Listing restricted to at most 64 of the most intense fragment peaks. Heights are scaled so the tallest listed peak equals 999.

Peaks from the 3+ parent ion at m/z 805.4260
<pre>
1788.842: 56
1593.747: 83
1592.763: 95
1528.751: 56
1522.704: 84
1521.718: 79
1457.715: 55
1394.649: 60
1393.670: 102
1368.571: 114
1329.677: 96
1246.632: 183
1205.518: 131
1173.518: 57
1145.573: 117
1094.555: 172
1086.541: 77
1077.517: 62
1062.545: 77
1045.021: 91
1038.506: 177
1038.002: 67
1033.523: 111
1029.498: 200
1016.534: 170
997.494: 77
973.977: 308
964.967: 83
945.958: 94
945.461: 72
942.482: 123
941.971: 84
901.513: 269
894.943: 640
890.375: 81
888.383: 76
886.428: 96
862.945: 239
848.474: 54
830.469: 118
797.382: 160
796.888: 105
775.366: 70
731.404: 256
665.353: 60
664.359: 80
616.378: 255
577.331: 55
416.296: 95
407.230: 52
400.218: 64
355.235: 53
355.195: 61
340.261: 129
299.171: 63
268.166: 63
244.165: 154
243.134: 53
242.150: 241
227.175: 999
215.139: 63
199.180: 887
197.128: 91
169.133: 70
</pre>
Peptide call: ILLQGTPVAQM[+15.9949]TEDAVDAERLK - high
PTMs: oxidation on M11
Formula: C103H176N28O36S
Theoretical neutral mass: 2413.2523 Da
Precursor mass error: +1.6 ppm
Matched intensity: 76%
Bond coverage: 16 of 21
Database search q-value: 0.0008
Protein: Complement C3 (C3, P01024)
Residues: 980-1001
Species: Homo sapiens
Marked peaks: 169.133 is internal PV-CO, 197.128 is internal PV, 199.180 is a2, 227.175 is b2, 242.150 is internal LQ, 268.166 is internal PVA, 299.171 is internal LQG, 340.261 is b3, 355.195 is internal GTPV, 355.235 is internal LLQ, 400.218 is internal LQGT, 407.230 is y7-NH3²⁺, 416.296 is y3, 616.378 is y5, 731.404 is y6, 796.888 is y14²⁺, 797.382 is y14²⁺ iso1, 830.469 is y7, 862.945 is y16-CH4SO²⁺, 886.428 is y16-NH3²⁺, 894.943 is y16²⁺, 901.513 is y8, 945.461 is y17²⁺, 945.958 is y17²⁺ iso1, 964.967 is y18-H2O²⁺, 973.977 is y18²⁺, 1016.534 is y9, 1029.498 is y19-NH3²⁺, 1038.002 is y19²⁺, 1062.545 is y20-CH4SO²⁺, 1094.555 is y20²⁺, 1145.573 is y10, 1246.632 is y11, 1393.670 is y12, 1457.715 is y13-CH4SO, 1521.718 is y13, 1528.751 is y14-CH4SO, 1592.763 is y14

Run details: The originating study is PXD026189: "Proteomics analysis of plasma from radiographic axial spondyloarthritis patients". Sample origin: Homo sapiens. Sample details: material: depleted plasma; time: baseline; treatment: none (pre-treatment); clinical group: axial spondyloarthritis, non-responder. Digested with trypsin. Run on Q Exactive HF.